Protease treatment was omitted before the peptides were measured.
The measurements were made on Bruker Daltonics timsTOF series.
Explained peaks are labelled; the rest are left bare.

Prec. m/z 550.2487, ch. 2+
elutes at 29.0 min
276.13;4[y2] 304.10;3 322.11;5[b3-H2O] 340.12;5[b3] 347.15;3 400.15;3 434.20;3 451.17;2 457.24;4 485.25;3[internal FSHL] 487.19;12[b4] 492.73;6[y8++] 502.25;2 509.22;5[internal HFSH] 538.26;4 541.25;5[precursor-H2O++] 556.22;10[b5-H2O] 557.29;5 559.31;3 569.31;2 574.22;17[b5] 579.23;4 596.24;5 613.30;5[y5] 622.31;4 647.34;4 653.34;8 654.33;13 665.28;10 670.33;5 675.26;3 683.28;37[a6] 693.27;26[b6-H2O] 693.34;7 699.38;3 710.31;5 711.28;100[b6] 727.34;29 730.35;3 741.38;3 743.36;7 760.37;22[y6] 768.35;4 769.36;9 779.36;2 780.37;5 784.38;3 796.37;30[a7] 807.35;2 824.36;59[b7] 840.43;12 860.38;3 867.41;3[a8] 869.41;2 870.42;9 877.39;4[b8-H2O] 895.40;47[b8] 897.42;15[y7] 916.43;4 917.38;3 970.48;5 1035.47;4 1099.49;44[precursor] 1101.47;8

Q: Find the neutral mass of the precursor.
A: A neutral mass of 1098.483 Da follows from (m/z − 1.00728) × 2.

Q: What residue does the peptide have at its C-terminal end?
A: Tryptophan [W].

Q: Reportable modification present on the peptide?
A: No modifications to list.

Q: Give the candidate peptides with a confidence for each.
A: DSHFSHLAW (99%)

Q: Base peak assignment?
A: The peak at m/z 711.28 is the ion b6, which here means the first 6 residues (DSHFSH), charge 1+.

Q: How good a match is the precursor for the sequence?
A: The mass error is -4.9 ppm, as the calculated m/z is 550.2514.

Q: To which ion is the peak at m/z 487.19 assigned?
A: The ion b4 accounts for m/z 487.19: the first 4 residues (DSHF), charge 1+.

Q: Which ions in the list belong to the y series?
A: y2, y5, y6, y7 and y8.